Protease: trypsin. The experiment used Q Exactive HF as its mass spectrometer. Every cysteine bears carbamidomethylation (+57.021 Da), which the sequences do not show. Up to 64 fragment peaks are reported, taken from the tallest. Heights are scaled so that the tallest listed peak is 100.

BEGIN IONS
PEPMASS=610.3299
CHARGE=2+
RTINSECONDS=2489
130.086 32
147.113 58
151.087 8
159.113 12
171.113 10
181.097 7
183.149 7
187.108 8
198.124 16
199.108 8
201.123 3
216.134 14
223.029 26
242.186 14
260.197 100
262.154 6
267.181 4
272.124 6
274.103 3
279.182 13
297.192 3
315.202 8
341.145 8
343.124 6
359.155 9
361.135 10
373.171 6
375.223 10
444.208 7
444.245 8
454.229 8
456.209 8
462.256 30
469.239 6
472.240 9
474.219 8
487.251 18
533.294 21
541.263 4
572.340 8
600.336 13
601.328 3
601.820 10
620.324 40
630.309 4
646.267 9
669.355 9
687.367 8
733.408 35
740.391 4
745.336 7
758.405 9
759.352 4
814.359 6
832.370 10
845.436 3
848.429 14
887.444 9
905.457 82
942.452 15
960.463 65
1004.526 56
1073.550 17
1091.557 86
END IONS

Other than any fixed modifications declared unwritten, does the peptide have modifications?
No, none to report.

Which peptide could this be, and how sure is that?
KSVGDLSASDLK 99%

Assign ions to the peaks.
147.11 (y1+); 260.20 (y2+); 375.22 (y3+); 462.26 (y4+); 533.29 (y5+); 620.32 (y6+); 733.41 (y7+); 848.43 (y8+); 905.46 (y9+); 1004.53 (y10+); 1091.56 (y11+); 216.13 (b2+); 315.20 (b3+); 487.25 (b5+); 600.34 (b6+); 687.37 (b7+); 758.41 (b8+); 845.44 (b9+); 960.46 (b10+); 1073.55 (b11+); 130.09 (y1-NH3+); 242.19 (y2-H2O+); 444.25 (y4-H2O+); 887.44 (y9-H2O+); 198.12 (b2-H2O+); 199.11 (b2-NH3+); 297.19 (b3-H2O+); 469.24 (b5-H2O+); 669.36 (b7-H2O+); 740.39 (b8-H2O+); 942.45 (b10-H2O+); 572.34 (a6+); 601.33 (parent-H2O++); 601.82 (parent-NH3++); 159.11 (int SV-CO); 187.11 (int SV); 201.12 (int LS); 272.12 (int VGD); 274.10 (int ASD); 359.16 (int SVGD); 361.14 (int SASD); 373.17 (int GDLS)

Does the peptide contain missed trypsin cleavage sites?
1; cleavage was missed after K1.

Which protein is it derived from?
Phosphoglycerate kinase (KK1_046179, A0A151QRT5), residues 83 to 94.

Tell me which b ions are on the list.
b2, b3, b5, b6, b7, b8, b9, b10 and b11.